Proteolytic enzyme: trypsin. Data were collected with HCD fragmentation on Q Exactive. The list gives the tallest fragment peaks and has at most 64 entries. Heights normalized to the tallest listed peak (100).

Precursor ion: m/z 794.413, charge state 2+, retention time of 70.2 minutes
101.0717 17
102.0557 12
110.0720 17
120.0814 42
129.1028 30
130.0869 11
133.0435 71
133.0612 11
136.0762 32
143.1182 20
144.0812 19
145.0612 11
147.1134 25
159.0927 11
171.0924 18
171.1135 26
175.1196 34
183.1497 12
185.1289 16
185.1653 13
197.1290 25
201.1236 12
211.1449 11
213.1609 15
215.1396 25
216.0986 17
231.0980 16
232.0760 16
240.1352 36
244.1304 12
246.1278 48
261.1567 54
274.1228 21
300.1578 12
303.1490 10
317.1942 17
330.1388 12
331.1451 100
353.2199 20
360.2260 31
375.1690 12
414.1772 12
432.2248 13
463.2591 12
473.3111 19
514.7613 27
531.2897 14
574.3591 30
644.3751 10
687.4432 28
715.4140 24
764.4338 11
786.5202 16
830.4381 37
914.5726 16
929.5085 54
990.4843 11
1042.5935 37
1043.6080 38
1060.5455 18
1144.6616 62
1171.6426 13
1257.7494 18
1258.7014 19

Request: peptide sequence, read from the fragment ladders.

The neutral mass of the precursor (m/z 794.413, 2+) is 1586.811 Da.

The y series is read from the C-terminus and starts from water plus a proton (19.018):
y1 175.1196: +156.1018 = R
y3 317.1942: +142.0746 = a mass that would fit A + A
y4 432.2248: +115.0306 = D
y5 531.2897: +99.0649 = V
y6 644.3751: +113.0854 = L/I
y7 715.4140: +71.0389 = A
y8 830.4381: +115.0241 = D
y9 929.5085: +99.0704 = V
y10 1042.5935: +113.0850 = L/I
y11 1171.6426: +129.0491 = E
Delta mass, final y ion to intact peptide (MH+): 416.18 = an unassigned stretch

b series read N-terminus first; origin at a proton (1.007):
b2 145.0612: +144.0539 = a gap that fits G + S (order open)
b3 216.0986: +71.0374 = A
b4 330.1388: +114.0402 = N

b 330.1388 plus y 1171.6426 differs from the neutral mass plus two protons by 87.04 = S

Partial sequence: (144.0539 Da)ANSELVDALVD(142.0746 Da)R. L stands for leucine or isoleucine, which have the same mass.

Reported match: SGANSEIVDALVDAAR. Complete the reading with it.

Gap 144.0539 -> SG (144.053)
Gap 142.0746 -> AA (142.074)
The peptide's calculated mass is 1586.790 Da.

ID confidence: 90%
Assigned peaks:
y1+: 175.1196
y3+: 317.1942
y4+: 432.2248
y5+: 531.2897
y6+: 644.3751
y7+: 715.4140
y8+: 830.4381
y9+: 929.5085
y10+: 1042.5935
y11+: 1171.6426
b2+: 145.0612
b3+: 216.0986
b4+: 330.1388
imm. E: 102.0557
Likely interfering peptide: VAC(cam)ITEQVLTLVNK, 2+, precursor 794.45. Ions: y1+ 147.1134, b2+ 171.1135, y2+ 261.1567, b3+ 331.1451, y3+ 360.2260, y4+ 473.3111, y5+ 574.3591, y6+ 687.4432, y8+ 914.5726, y9+ 1043.6080, y10+ 1144.6616, y11+ 1257.7494